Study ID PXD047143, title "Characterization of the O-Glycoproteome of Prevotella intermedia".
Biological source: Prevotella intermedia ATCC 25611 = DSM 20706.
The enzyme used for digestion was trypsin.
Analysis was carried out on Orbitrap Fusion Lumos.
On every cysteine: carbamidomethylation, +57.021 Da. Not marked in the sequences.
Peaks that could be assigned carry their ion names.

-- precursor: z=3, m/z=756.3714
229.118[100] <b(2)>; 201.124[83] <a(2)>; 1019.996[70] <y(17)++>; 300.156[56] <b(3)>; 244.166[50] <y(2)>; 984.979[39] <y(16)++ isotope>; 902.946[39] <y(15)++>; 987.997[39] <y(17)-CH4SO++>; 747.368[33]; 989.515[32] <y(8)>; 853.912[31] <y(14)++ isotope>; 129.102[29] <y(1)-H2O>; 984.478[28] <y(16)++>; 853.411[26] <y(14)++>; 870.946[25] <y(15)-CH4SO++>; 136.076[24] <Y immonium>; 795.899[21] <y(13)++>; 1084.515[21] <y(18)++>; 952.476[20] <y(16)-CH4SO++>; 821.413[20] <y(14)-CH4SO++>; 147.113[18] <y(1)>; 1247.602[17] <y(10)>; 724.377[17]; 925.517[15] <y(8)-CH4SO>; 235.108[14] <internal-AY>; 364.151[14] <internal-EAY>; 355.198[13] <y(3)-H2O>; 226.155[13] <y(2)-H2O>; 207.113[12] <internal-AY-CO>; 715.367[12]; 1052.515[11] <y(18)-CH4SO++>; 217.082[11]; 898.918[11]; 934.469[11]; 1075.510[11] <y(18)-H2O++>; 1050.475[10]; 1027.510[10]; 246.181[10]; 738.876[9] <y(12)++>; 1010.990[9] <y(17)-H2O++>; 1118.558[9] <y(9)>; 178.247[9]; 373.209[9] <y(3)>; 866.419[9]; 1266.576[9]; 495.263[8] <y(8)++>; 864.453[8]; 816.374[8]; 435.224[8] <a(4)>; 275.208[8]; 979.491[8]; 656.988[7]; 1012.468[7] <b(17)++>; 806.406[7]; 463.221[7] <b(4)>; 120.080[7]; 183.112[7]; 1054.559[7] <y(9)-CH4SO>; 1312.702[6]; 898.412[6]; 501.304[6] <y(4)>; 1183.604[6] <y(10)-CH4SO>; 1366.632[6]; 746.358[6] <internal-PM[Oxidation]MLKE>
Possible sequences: {"VEAYVDNTKEEPM[Oxidation]MLKEPK": "50%", "VEAYVDNTKEEPMM[Oxidation]LKEPK": "50%"}
The site of the modification is ambiguous.
Measured neutral mass: 2266.092 Da